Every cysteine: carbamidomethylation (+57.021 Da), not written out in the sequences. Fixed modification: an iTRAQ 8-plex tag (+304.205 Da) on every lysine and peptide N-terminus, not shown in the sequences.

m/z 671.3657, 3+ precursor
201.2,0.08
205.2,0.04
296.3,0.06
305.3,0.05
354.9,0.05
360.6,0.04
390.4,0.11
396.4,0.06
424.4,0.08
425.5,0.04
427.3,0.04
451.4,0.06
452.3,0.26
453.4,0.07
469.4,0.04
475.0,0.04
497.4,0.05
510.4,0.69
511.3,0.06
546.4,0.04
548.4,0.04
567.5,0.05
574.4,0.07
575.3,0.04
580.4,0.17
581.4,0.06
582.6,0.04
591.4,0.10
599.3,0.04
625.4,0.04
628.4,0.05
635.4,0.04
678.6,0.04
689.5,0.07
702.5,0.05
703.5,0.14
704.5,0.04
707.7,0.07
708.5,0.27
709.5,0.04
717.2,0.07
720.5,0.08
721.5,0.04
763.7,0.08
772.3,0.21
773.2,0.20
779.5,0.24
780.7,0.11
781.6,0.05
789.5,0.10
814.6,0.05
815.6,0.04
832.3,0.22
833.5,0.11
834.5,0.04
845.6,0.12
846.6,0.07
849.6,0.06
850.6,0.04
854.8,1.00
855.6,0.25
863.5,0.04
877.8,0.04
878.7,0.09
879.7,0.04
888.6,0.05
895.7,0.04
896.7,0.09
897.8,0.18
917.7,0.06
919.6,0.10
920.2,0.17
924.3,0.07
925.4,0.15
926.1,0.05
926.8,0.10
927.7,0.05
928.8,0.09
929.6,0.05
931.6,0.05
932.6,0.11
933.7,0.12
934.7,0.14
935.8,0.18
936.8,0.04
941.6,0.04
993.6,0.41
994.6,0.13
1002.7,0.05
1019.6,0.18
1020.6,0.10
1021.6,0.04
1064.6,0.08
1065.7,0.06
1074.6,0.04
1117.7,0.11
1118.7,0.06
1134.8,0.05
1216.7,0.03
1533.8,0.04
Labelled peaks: 591.4 y4+; 296.3 y4++; 720.5 y5+; 849.6 y6+; 475.0 y7++; 1019.6 y8+; 510.4 y8++; 1134.8 y9+; 717.2 y12++; 452.3 b1+; 580.4 b2+; 708.5 b3+; 779.5 b4+; 390.4 b4++; 878.7 b5+; 993.6 b6+; 1064.6 b7+; 919.6 b13++; 427.3 y3-NH3+; 703.5 y5-NH3+; 931.6 y7-NH3+; 1216.7 y10-NH3+; 424.4 a1+; 453.4 b1+ iso1; 581.4 b2+ iso1; 704.5 y5-NH3+ iso1; 709.5 b3+ iso1; 721.5 y5+ iso1; 879.7 b5+ iso1; 994.6 b6+ iso1; 1020.6 y8+ iso1; 1065.7 b7+ iso1
ID: FQQAVDAVEEFLRR (confidence 0.99)
Explained intensity: 40% | Backbone bonds with an ion: 11 of 13 | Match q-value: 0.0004 | Observed mass: 2011.075 Da

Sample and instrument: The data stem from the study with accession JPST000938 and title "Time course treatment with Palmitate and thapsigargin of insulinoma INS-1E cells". The analysed material came from Rattus rattus. Recorded for this sample: material: INS-1E insulinoma cells; strain: INS-1E. Proteins were digested with trypsin. Run on LTQ Orbitrap Velos, fragmented with CID. Low-resolution MS/MS; allow 0.5 m/z on fragment masses.